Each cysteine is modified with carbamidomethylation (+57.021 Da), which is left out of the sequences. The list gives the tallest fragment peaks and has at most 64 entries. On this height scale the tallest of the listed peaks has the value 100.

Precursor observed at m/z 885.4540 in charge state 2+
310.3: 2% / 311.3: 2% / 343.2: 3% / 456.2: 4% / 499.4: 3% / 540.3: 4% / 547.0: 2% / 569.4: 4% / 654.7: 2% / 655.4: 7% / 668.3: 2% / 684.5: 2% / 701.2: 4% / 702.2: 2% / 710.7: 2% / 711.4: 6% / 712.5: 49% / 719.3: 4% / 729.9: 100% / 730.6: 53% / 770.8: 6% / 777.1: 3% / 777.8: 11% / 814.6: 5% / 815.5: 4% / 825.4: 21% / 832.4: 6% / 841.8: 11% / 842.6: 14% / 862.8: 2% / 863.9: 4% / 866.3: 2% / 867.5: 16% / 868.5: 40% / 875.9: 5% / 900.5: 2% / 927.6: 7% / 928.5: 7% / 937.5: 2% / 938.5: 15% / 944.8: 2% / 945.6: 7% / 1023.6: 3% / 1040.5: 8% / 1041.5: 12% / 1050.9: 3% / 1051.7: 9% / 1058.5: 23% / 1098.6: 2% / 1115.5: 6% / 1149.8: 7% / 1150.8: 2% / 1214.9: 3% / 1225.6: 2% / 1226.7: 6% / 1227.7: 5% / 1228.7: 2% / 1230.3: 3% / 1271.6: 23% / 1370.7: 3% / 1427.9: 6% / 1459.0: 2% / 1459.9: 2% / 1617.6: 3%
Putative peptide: NDLGVGYLLLGDNDSAK[Label:13C(6)] (confidence 99%)
Elemental formula: C70[13C]6H122N20O28 | Calculated mass: 1768.8939 Da | Intensity explained: 38% | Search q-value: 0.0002 | Protein: Aspartyl/asparaginyl beta-hydroxylase (Asph, Q8BSY0) | Organism: Mus musculus | Order taken from the database: N1-L3, G6-Y7, N13-K17
Labelled peaks:
310.3: 2% (unknown) / 311.3: 2% (unknown) / 343.2: 3% (b3) / 456.2: 4% (unknown) / 499.4: 3% (b5) / 540.3: 4% (y5) / 547.0: 2% (unknown) / 569.4: 4% (unknown) / 654.7: 2% (unknown) / 655.4: 7% (y6) / 668.3: 2% (unknown) / 684.5: 2% (unknown) / 701.2: 4% (b7-H2O) / 702.2: 2% (unknown) / 710.7: 2% (unknown) / 711.4: 6% (unknown) / 712.5: 49% (y7) / 719.3: 4% (b7) / 729.9: 100% (unknown) / 730.6: 53% (unknown) / 770.8: 6% (unknown) / 777.1: 3% (unknown) / 777.8: 11% (unknown) / 814.6: 5% (b8-H2O) / 815.5: 4% (unknown) / 825.4: 21% (y8) / 832.4: 6% (b8) / 841.8: 11% (unknown) / 842.6: 14% (unknown) / 862.8: 2% (unknown) / 863.9: 4% (unknown) / 866.3: 2% (unknown) / 867.5: 16% (unknown) / 868.5: 40% (unknown) / 875.9: 5% (unknown) / 900.5: 2% (unknown) / 927.6: 7% (b9-H2O) / 928.5: 7% (unknown) / 937.5: 2% (unknown) / 938.5: 15% (y9) / 944.8: 2% (unknown) / 945.6: 7% (b9) / 1023.6: 3% (unknown) / 1040.5: 8% (b10-H2O) / 1041.5: 12% (b10-NH3) / 1050.9: 3% (unknown) / 1051.7: 9% (y10) / 1058.5: 23% (b10) / 1098.6: 2% (b11-NH3) / 1115.5: 6% (b11) / 1149.8: 7% (unknown) / 1150.8: 2% (unknown) / 1214.9: 3% (unknown) / 1225.6: 2% (unknown) / 1226.7: 6% (unknown) / 1227.7: 5% (unknown) / 1228.7: 2% (unknown) / 1230.3: 3% (unknown) / 1271.6: 23% (y12) / 1370.7: 3% (y13) / 1427.9: 6% (y14) / 1459.0: 2% (unknown) / 1459.9: 2% (unknown) / 1617.6: 3% (unknown)

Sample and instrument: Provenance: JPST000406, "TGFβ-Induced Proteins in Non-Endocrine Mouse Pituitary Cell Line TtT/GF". The material is from Mus musculus. The sample: strain: TtT/GF; material: cultured cells; silac mix: vehicle (light) and SB431542 TGFβ receptor I inhibitor (heavy); fraction: fraction 2. Enzyme used for proteolysis: trypsin. Run on LTQ Orbitrap. Fragment m/z values are accurate only to about 0.5.